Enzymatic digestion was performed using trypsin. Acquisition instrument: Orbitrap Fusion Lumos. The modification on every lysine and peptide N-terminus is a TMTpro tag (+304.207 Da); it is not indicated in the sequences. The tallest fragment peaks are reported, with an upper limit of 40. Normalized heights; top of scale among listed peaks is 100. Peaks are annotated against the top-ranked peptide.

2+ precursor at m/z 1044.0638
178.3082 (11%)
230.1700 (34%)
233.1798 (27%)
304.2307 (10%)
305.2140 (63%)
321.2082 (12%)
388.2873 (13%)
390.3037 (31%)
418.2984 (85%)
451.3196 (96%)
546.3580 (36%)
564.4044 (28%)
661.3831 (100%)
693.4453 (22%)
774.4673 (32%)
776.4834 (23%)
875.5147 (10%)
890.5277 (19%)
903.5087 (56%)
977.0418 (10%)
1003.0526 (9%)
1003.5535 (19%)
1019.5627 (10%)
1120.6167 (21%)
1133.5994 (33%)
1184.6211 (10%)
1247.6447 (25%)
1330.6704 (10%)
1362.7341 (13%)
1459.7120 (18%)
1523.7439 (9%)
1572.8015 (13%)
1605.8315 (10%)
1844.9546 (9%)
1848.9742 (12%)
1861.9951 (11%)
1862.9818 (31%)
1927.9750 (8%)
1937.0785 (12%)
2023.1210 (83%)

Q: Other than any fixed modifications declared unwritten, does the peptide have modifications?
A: Yes. To be listed: oxidation on M9.

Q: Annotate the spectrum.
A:
m/z 451.3196: y1 +K
m/z 564.4044: y2 +L
m/z 693.4453: y3 +E
m/z 1184.6211: y7
m/z 418.2984: b1 +I
m/z 546.3580: b2 +Q
m/z 661.3831: b3 +D
m/z 774.4673: b4 +L
m/z 903.5087: b5 +E
m/z 1133.5994: b7 +TE
m/z 1247.6447: b8 +N
m/z 776.4834: y4-CH4SO
m/z 890.5277: y5-CH4SO
m/z 1019.5627: y6-CH4SO
m/z 1120.6167: y7-CH4SO
m/z 1362.7341: y9-CH4SO
m/z 1605.8315: y11-CH4SO
m/z 1572.8015: b11-CH4SO
m/z 390.3037: a1
m/z 875.5147: a5
m/z 305.2140: cleaved tag

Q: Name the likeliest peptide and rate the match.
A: IQDLETENM[Oxidation]ELK [very high, 99%]

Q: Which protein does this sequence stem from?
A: PTB domain-containing engulfment adapter protein 1 (Gulp1, Q8K2A1), residues 173 to 184.

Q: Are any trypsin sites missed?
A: Zero.